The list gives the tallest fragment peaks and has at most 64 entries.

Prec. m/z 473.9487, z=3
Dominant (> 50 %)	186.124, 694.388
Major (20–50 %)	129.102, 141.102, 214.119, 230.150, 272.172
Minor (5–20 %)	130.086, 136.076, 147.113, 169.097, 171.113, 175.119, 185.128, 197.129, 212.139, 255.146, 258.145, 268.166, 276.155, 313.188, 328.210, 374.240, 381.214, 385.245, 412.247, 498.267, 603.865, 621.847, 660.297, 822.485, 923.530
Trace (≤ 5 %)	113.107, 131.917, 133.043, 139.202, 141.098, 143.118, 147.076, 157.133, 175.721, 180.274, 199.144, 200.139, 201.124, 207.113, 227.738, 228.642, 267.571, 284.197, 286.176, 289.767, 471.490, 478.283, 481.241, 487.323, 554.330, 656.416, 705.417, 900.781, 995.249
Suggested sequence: [+57.0215]-GVVALTKPVPEPR, moderate, 70%; alternatively other, very weak, 30%
Measured neutral mass: 1418.824 Da
Annotated peaks: 175.12: y1 +R, 272.17: y2 +P, 498.27: y4 +PE, 694.39: y6 +PV, 822.49: y7 +K, 923.53: y8 +T, 554.33: y10++ +AL, 603.87: y11++ +V, 214.12: b2 +[+57.0215]-GV, 313.19: b3 +V, 255.15: y2-NH3, 481.24: y4-NH3, 186.12: a2, 143.12: VA-CO internal, 157.13: AL-CO internal, 171.11: VA internal, 185.13: AL internal, 197.13: PV internal, 199.14: VV internal, 212.14: TK-H2O internal, 230.15: TK internal, 268.17: ALT-H2O internal, 284.20: VAL internal, 286.18: ALT internal, 385.25: VALT internal

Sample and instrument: The peptides result from digestion with trypsin. The instrument was Q Exactive.